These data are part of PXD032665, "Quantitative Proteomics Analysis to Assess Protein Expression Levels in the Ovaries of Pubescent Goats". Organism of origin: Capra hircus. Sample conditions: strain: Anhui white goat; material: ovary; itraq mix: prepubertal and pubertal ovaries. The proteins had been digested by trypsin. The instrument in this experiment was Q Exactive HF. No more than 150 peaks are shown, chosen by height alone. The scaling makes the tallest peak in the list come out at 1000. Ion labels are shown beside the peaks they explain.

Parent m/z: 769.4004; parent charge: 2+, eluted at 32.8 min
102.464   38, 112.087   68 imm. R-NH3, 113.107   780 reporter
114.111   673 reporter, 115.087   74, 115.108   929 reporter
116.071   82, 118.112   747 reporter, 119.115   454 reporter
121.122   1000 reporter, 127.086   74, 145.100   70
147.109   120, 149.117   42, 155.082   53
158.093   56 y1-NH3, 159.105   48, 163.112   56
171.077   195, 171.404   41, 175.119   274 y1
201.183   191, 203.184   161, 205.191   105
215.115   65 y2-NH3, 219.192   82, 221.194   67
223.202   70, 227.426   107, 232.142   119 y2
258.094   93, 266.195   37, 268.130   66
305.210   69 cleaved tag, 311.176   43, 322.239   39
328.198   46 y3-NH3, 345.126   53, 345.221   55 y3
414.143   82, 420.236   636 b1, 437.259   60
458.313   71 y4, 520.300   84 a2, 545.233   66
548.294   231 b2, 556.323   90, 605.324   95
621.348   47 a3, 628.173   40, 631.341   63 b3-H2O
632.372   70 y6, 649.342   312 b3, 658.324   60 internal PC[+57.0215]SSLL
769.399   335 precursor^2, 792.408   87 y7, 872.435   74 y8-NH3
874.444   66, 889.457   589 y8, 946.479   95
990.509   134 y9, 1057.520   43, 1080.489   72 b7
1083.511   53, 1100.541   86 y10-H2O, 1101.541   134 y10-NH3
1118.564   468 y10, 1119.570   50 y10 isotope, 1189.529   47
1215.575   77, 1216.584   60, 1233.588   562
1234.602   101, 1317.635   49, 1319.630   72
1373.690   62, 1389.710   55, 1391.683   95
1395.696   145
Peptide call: [+304.2054]-DQTPC[+57.0215]SSLLGR
Match confidence: almost certain
Modified residues: an iTRAQ 8-plex tag on the N-terminus and carbamidomethylation on C5
Error: -0.7 ppm
Share of listed intensity explained: 69%
Backbone bonds with an ion: 9 of 10
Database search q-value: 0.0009